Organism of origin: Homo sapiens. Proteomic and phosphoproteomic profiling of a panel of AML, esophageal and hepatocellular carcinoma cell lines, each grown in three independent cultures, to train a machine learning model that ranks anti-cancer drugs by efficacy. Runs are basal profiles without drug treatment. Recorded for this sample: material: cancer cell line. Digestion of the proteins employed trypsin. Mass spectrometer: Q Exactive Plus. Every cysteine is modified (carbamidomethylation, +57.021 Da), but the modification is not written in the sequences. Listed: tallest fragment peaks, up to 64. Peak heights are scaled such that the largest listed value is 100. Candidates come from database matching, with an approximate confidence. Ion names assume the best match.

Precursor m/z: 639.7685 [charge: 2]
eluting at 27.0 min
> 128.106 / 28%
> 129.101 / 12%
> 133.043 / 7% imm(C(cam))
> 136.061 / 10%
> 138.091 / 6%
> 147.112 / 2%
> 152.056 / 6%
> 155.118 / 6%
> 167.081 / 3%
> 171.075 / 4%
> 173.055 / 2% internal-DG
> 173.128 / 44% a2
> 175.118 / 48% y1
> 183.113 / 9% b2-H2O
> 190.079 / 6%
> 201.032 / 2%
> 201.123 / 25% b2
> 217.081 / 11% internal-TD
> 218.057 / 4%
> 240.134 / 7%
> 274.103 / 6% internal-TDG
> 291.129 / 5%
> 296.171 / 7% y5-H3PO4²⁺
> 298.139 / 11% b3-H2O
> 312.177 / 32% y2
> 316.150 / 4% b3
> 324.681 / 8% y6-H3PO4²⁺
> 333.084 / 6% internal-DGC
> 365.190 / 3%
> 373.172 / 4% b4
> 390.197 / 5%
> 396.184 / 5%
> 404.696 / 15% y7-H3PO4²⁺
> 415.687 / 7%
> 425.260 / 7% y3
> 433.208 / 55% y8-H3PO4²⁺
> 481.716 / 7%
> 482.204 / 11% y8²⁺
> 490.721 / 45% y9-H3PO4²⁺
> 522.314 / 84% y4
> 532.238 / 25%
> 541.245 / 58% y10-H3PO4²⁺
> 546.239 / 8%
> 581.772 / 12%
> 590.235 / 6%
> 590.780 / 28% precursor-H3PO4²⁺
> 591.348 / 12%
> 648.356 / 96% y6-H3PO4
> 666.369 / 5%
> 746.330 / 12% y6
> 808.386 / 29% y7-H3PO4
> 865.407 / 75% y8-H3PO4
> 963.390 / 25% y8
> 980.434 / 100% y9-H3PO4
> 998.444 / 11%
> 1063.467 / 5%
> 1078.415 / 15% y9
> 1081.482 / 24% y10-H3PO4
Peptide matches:
1) VTDGCGS[Phospho]PLHR, 99%
Chemical formula: C48H80N17O20PS; Error: +0.0 ppm; Explained intensity: 81%; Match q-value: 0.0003; Neutral mass: 1277.522 Da; Order taken from the database: V1-T2, G6-S7